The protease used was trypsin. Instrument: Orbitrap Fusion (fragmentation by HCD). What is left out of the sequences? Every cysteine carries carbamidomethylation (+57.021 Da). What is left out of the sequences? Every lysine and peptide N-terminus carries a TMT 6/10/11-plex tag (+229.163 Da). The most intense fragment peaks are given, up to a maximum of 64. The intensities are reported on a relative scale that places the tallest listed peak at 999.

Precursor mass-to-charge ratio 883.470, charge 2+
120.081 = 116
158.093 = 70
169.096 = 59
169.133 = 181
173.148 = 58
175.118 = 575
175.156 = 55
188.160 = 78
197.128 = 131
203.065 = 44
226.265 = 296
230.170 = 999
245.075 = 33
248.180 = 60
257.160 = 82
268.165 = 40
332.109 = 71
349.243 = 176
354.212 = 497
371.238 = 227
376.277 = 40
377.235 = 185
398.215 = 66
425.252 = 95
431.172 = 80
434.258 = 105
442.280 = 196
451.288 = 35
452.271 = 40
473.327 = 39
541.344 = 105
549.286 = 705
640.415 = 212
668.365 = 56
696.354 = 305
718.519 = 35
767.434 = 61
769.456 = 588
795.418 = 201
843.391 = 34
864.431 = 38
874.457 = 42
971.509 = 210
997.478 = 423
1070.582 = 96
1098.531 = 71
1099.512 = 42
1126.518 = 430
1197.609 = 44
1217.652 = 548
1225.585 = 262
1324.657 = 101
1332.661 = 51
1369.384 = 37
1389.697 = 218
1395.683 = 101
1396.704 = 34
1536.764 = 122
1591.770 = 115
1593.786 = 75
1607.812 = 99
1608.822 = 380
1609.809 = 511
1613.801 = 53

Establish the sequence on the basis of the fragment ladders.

The precursor is at m/z 883.470, its charge is 2+, and its neutral mass is 1764.925 Da.

y series (read from the C-terminus; start 19.018, water plus a proton):
y1 175.118: +156.100 = R
y3 371.238: +196.120 = a gap (could be P + V, in either order)
y4 442.280: +71.042 = A
y5 541.344: +99.064 = V
y6 640.415: +99.071 = V
y7 769.456: +129.041 = E
y9 971.509: +202.053 = a gap (could be D + S, in either order)
y10 1070.582: +99.073 = V
y11 1217.652: +147.070 = F
y12 1332.661: +115.009 = D
y13 1389.697: +57.036 = G
Delta (MH+ - last y): 376.24 = F with the terminal +229.16

b ions read from the N-terminal end; the starting point is a proton (1.007):
b1 377.235: +376.228 = F with the terminal +229.16
b2 434.258: +57.023 = G
b3 549.286: +115.028 = D
b4 696.354: +147.068 = F
b5 795.418: +99.064 = V
b7 997.478: +202.060 = a gap (could be A + M, or D + S, in either order)
b8 1126.518: +129.040 = E
b9 1225.585: +99.067 = V
b10 1324.657: +99.072 = V
b11 1395.683: +71.026 = A
From: last b ion; to: whole peptide (MH+ - H2O); difference: 352.24 = unidentified residues

What the steps support is FGDFV[202.060]EVVA[196.120]R; they leave the rest open.

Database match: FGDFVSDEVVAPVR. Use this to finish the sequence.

SD accounts for the 202.060 gap (calc. 202.059).
PV accounts for the 196.120 gap (calc. 196.121).
Whole peptide: calculated 1764.925 Da, measured 1764.925.

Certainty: 99%
Explained peaks: {"imm F": 120.081, "y1-NH3": 158.093, "internal AP": 169.096, "internal PV-CO": 169.133, "y1": 175.118, "internal PV": 197.128, "internal SD": 203.065, "tag ion": 230.170, "internal DE": 245.075, "y2-NH3": 257.160, "internal VAP": 268.165, "internal SDE": 332.109, "a1": 349.243, "y3-NH3": 354.212, "y3": 371.238, "b1": 377.235, "y4-NH3": 425.252, "internal VSDE": 431.172, "b2": 434.258, "y4": 442.280, "y5": 541.344, "b3": 549.286, "y6": 640.415, "b4": 696.354, "y7": 769.456, "b5": 795.418, "b6-H2O": 864.431, "prec-H2O 2+": 874.457, "y9": 971.509, "b7": 997.478, "y10": 1070.582, "a8": 1098.531, "b8": 1126.518, "y11": 1217.652, "b9": 1225.585, "b10": 1324.657, "y12": 1332.661, "y13": 1389.697, "b11": 1395.683}